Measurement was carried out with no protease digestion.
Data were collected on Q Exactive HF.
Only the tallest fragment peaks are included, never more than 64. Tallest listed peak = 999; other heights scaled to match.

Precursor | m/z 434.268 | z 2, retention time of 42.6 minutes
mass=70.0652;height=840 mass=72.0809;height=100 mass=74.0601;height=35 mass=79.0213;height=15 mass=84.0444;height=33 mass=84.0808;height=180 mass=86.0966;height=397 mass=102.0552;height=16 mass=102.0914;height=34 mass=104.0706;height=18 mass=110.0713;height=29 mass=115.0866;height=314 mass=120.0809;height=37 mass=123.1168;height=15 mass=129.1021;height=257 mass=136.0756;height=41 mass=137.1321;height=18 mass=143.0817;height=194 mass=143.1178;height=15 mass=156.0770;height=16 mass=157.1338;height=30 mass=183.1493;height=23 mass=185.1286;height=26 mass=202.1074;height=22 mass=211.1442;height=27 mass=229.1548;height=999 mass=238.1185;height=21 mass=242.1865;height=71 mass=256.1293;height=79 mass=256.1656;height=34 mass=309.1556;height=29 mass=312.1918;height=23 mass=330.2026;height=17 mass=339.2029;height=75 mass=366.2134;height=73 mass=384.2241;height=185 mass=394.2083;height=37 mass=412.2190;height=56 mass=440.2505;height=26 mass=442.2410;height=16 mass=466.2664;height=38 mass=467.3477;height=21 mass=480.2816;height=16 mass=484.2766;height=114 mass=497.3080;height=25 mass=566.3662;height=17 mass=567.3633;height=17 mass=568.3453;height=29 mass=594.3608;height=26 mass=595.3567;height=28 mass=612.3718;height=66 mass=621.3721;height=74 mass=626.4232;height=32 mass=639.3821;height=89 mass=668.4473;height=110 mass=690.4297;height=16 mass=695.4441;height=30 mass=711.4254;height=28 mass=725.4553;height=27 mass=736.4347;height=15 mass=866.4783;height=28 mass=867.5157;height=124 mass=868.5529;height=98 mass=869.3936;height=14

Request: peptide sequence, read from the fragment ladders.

Neutral mass 866.521 Da (precursor m/z 434.268, 2+).

y series, read from the C-terminus, beginning at water plus a proton (19.018):
y2 229.1548: +210.1370 = tentatively L/I + P, order unknown
y3 330.2026: +101.0478 = T
y5 484.2766: +154.0740 = tentatively G + P, order unknown
y6 612.3718: +128.0952 = K
y7 725.4553: +113.0835 = L/I
Final y -> MH+: 142.07 = a gap consistent with A + A

From the N-terminus, the b series, with one proton (1.007) as its origin:
b2 143.0817: +142.0744 = a gap consistent with A + A
b3 256.1656: +113.0839 = L/I
b? 639.3821: +383.2165 = a gap (residues unknown)
b? 736.4347: +97.0526 = P
Interval from the last b ion to the full peptide (MH+ less H2O): 113.08 = L/I

From these steps alone: {142.0744}LK{154.0740}TPL. L = Leu or Ile.

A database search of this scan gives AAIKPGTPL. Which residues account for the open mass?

- AA: calculated 142.074, observed 142.0744
- PG: calculated 154.074, observed 154.0740
Calculated mass 866.523 Da; observed 866.521 Da.

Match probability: 99%
Marked peaks:
| m/z | ion |
|---|---|
| 70.0652 | imm P |
| 74.0601 | imm T |
| 84.0808 | imm K-NH3 |
| 86.0966 | imm L/I |
| 115.0866 | a2 |
| 143.0817 | b2 |
| 157.1338 | internal AI-CO |
| 185.1286 | internal AI |
| 211.1442 | y2-H2O |
| 229.1548 | y2 |
| 238.1185 | internal PGT-H2O |
| 242.1865 | internal IK |
| 256.1293 | internal PGT |
| 256.1656 | b3 |
| 312.1918 | y3-H2O |
| 330.2026 | y3 |
| 384.2241 | internal KPGT |
| 466.2664 | y5-H2O |
| 484.2766 | y5 |
| 594.3608 | y6-H2O |
| 612.3718 | y6 |
| 621.3721 | b7-H2O |
| 639.3821 | b7 |
| 725.4553 | y7 |
| 736.4347 | b8 |